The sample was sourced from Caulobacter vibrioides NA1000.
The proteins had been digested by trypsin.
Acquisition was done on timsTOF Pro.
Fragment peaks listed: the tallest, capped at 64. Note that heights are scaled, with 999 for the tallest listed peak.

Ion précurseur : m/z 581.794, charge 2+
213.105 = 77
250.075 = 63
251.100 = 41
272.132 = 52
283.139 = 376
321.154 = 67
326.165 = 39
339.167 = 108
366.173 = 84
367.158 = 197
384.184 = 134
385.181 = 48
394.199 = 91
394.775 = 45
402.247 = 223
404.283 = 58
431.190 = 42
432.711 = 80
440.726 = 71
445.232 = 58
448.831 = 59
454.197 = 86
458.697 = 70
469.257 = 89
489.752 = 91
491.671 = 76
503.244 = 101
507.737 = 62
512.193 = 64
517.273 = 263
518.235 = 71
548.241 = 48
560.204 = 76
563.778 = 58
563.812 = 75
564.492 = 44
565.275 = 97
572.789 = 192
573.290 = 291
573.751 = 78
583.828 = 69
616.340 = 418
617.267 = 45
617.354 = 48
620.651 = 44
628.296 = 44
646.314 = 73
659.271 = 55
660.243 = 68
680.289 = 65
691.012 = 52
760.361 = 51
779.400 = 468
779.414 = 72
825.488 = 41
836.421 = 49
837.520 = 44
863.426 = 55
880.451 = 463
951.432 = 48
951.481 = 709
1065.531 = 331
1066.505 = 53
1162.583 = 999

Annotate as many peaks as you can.
y_3 +LNR (402.247); y_4 +D (517.273); y_5 +V (616.340); y_6 +Y (779.400); y_7 +T (880.451); y_7²⁺ (440.726); y_8 +A (951.481); y_9 +N (1065.531); b_3 +PNA (283.139); b_4 +T (384.184); b_6 +YV (646.314); y_2-NH3 (272.132); y_7-NH3 (863.426); b_4-H2O (366.173); b_4-NH3 (367.158); precursor-H2O²⁺ (572.789); precursor-NH3²⁺ (573.290); precursor (1162.583)

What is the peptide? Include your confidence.
PNATYVDLNR, firm, 99%

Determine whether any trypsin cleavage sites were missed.
The peptide contains none.